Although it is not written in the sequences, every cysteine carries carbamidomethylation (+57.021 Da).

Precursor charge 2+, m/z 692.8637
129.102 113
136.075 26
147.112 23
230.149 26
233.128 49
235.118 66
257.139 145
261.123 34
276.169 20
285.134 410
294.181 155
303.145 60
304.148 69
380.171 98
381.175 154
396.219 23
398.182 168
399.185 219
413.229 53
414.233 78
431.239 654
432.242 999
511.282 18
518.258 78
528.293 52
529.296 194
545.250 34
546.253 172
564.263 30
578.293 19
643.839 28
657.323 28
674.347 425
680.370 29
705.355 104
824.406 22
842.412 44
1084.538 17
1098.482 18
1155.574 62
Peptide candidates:
1. TKAEIHPFQGEK [90%]
PTMs: none; Molecular formula: C62H97N17O19; Calculated monoisotopic mass: 1383.7147 Da; Cleavages seen: 5 of 11; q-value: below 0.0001; Order not shown by the fragments: T1-K2, E4-I5, P7-E11
Ions assigned: [(129.10, "y1-H2O+"), (147.11, "y1+"), (230.15, "b2+"), (578.29, "y10++"), (680.37, "b6+"), (705.36, "y6+"), (824.41, "y7-H2O+"), (842.41, "y7+"), (1084.54, "y9+"), (1155.57, "y10+")]

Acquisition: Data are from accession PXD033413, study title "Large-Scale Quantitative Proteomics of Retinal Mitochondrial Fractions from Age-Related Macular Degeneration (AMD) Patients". Species of origin: Homo sapiens. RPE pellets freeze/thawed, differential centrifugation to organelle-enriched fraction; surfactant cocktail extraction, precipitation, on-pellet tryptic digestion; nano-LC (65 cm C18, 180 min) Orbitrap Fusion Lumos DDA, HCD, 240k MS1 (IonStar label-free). Recorded for this sample: material: retinal pigment epithelium, organelle-enriched fraction; clinical group: early AMD (Minnesota Grading System stage 2). Digestion protease: trypsin. Instrument for these spectra: Orbitrap Fusion Lumos.